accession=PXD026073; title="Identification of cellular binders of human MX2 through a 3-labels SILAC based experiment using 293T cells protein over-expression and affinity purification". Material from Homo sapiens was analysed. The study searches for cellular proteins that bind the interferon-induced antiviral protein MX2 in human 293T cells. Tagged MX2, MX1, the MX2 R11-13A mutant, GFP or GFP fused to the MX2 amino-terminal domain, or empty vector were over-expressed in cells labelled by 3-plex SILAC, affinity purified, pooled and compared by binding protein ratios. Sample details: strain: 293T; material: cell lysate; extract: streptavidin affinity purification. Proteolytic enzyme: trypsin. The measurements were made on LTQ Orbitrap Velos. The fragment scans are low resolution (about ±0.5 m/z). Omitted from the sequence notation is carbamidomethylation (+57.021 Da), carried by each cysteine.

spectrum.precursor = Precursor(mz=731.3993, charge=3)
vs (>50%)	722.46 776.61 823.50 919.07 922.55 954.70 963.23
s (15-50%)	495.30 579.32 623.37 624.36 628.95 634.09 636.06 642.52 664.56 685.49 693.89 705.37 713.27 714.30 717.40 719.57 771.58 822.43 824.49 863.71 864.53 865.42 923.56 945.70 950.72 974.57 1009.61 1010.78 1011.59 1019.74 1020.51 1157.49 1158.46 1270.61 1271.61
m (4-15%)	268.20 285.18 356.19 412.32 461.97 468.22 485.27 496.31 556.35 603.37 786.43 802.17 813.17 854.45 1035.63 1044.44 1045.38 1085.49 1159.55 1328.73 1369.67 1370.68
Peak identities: 268.20 y2, 285.18 b3, 356.19 b4, 412.32 y7^2+, 461.97 y8^2+, 468.22 b5-17, 485.27 b5, 495.30 y4, 496.31 y4 M+1, 579.32 b11^2+, 623.37 y5, 624.36 y5 M+1, 636.06 b12^2+, 685.49 b13^2+, 705.37 y6-17, 722.46 y6, 776.61 b15-18^2+, 823.50 y7, 824.49 y7 M+1, 854.45 y15^2+, 919.07 y16^2+, 922.55 y8, 923.56 y8 M+1, 945.70 y17-18^2+, 954.70 y17^2+, 963.23 b18^2+, 1019.74 b19^2+, 1035.63 y9, 1044.44 b10, 1157.49 b11, 1158.46 b11 M+1, 1270.61 b12, 1369.67 b13
Interpretation: GNIAEDTEVDILVTVQNLLK[Label:13C(6)15N(2)] (very high)
Modified residues: a heavy SILAC label on K20
Elemental formula: C89[13C]6H162N22[15N]2O34
Bonds covered: 12 of 19
Measured neutral mass: 2191.176 Da
Residues the ladder does not order: G1-I3, D6-D10, N17-L18